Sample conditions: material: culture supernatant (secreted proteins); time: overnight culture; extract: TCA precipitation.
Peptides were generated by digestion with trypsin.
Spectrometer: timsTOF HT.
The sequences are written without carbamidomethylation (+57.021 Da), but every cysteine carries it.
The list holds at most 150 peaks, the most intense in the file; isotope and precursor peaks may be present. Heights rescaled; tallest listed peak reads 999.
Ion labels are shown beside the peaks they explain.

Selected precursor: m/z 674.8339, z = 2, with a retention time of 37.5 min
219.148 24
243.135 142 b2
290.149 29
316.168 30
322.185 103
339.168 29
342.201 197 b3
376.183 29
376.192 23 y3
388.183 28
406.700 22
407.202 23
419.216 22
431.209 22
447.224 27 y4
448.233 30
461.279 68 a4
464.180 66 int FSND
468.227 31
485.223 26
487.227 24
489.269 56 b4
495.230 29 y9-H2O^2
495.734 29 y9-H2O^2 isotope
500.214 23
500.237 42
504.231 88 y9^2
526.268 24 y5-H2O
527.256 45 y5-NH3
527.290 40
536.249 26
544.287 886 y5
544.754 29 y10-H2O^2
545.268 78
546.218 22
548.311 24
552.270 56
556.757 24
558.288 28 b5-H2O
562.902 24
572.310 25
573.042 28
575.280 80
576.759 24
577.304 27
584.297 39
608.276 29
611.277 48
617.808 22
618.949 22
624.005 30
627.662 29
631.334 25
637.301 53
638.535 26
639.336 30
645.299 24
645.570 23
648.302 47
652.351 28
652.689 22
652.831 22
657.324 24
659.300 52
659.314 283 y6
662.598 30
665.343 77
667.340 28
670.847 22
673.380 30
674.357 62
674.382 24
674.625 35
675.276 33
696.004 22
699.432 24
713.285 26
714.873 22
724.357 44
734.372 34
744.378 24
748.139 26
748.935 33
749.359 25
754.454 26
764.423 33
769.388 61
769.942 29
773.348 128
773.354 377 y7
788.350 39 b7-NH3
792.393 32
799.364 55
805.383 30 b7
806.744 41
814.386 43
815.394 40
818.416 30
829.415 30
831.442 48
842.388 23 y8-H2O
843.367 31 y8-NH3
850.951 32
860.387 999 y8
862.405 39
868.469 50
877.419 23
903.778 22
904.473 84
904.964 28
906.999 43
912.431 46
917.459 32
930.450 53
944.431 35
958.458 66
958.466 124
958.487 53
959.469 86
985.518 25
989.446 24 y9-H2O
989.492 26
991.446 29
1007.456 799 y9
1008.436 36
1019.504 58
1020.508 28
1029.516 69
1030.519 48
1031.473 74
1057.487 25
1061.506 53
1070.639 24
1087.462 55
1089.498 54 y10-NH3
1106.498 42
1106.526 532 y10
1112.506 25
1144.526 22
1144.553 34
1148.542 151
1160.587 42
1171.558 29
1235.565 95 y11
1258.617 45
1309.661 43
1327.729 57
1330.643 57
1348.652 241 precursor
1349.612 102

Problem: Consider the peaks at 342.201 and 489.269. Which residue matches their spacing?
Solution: The spacing of 147.068 matches phenylalanine (F), whose residue mass is 147.068.

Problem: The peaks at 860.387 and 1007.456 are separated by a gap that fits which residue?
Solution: The spacing of 147.069 matches phenylalanine (F), whose residue mass is 147.068.

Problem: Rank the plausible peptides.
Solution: IEVFSNDPANSR
Posterior probability: 99%

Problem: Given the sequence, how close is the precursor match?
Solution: The error is +8.4 ppm, given a calculated m/z of 674.8282.

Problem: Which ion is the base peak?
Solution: What appears at m/z 860.387 is y8, namely the last 8 residues (SNDPANSR), charge 1+.